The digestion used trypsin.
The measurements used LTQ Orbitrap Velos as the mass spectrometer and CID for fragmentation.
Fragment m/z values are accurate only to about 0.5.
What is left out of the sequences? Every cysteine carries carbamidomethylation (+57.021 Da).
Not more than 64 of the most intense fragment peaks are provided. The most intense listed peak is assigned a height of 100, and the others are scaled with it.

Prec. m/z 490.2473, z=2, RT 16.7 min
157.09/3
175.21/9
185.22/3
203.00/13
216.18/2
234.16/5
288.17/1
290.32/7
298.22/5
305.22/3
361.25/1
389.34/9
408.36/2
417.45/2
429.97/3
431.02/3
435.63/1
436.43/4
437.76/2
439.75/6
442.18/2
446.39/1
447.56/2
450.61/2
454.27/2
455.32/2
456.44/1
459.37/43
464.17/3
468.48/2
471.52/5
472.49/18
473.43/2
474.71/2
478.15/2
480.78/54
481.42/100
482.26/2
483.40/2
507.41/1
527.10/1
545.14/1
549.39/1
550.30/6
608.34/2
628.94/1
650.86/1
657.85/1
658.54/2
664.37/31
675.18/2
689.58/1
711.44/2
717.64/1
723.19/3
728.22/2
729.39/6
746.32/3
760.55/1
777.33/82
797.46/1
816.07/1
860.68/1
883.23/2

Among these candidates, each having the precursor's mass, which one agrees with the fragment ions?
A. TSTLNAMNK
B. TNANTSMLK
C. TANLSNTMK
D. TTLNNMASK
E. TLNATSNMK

D (TTLNNMASK).

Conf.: 0.99
Fragment matches:
234.16  y2 +SK
305.22  y3 +A
436.43  y4 +M
550.30  y5 +N
664.37  y6 +N
777.33  y7 +L
389.34  y7(2+)
439.75  y8(2+) +T
203.00  b2 +TT
746.32  b7
185.22  b2-H2O
298.22  b3-H2O
729.39  b7-NH3
175.21  a2
481.42  p-H2O(2+)